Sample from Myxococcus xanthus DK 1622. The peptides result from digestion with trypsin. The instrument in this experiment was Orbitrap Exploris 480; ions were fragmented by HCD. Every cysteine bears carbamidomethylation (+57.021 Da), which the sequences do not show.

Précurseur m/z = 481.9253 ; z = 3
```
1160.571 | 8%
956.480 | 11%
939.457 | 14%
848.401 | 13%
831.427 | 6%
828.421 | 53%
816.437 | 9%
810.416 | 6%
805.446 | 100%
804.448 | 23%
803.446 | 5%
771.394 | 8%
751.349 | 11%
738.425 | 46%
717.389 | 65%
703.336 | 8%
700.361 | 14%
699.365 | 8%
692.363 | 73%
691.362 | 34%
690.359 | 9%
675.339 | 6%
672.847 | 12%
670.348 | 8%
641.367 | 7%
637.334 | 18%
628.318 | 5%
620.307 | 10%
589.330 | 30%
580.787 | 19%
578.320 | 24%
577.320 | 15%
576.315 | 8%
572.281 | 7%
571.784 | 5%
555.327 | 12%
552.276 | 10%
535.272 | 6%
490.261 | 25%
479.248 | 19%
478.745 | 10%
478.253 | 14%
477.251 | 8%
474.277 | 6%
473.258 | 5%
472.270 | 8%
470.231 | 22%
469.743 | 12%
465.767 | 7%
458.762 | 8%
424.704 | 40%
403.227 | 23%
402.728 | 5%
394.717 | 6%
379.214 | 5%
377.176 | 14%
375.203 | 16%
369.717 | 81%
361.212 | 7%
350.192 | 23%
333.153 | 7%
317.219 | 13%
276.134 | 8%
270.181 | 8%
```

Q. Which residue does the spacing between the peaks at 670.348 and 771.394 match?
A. Between the peaks lies a gap of 101.046, matching threonine (T), for which the residue mass is 101.048.

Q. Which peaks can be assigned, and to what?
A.
317.219	y3 +GLK
555.327	y5 +TH
670.348	y6 +D
771.394	y7 +T
828.421	y8 +G
956.480	y9 +Q
478.745	y9^2
552.276	y10^2 +F
1160.571	y11 +G
580.787	y11^2
637.334	y12^2 +L
672.847	y13^2 +A
810.416	y8-18
939.457	y9-17
469.743	y9-18^2
470.231	y9-17^2
571.784	y11-18^2
572.281	y11-17^2
628.318	y12-18^2

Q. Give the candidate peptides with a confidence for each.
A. VALGFQGTDTHGLK
Posterior probability: 99%
Alternatives: none found

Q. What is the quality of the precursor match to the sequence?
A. From the calculated m/z, 481.9245, an error of +1.6 ppm follows.